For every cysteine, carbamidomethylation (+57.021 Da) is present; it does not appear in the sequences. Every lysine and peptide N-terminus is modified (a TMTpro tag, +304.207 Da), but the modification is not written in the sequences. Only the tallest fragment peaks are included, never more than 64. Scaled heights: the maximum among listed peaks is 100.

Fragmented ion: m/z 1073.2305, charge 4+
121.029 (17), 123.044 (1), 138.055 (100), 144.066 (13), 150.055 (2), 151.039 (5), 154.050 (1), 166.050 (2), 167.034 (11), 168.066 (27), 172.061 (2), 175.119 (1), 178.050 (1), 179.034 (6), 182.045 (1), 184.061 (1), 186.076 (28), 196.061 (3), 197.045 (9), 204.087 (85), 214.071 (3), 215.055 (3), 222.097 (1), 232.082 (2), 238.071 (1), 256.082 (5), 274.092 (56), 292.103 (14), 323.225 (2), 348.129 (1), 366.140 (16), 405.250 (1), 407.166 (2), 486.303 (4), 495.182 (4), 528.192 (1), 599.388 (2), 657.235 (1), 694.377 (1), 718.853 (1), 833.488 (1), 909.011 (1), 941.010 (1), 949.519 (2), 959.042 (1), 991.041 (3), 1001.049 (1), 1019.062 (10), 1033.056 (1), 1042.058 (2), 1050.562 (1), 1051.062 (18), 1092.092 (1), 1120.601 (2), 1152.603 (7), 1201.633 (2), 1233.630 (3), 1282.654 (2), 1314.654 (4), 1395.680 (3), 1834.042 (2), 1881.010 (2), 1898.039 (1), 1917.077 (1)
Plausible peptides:
1) M(+15.99)IENGSLSFLPTLR with an N-glycan of about 2392 Da, composition not settled - 90%
Neutral mass: 4288.893 Da
Peak labels: 175.12 (y1); 486.30 (y4); 599.39 (y5); 833.49 (y7); 694.38 (b3); 138.06 (oxonium HexNAc fragment); 144.07 (oxonium HexNAc fragment); 168.07 (oxonium HexNAc-2H2O); 186.08 (oxonium HexNAc-H2O); 204.09 (oxonium HexNAc); 274.09 (oxonium NeuAc-H2O); 292.10 (oxonium NeuAc); 366.14 (oxonium HexHexNAc); 528.19 (oxonium Hex2HexNAc); 657.24 (oxonium HexHexNAcNeuAc); 949.52 (Y0++); 1051.06 (Y1++); 1233.63 (Y3++); 1314.65 (Y4++); 1395.68 (Y5++); 1898.04 (Y0)

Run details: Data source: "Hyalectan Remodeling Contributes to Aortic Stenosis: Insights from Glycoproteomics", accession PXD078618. Species of origin: Homo sapiens. Guanidine HCl extracts of valve leaflets; reduction, alkylation, trypsin/LysC digestion, C18 cleanup, TMTpro 16plex labelling, HILIC-Z glycopeptide enrichment into 16 fractions; nanoLC C18 on Orbitrap Ascend with HCD-alt-EThcD. Recorded for this sample: material: aortic valve leaflet; extract: guanidine HCl extract, glycopeptide enriched (HILIC-Z); multiplexed groups: control valve, noncalcified and calcified regions of diseased valve, pooled reference. Enzyme used for proteolysis: trypsin. Mass spectrometer: Orbitrap Ascend. Fragmentation method: HCD.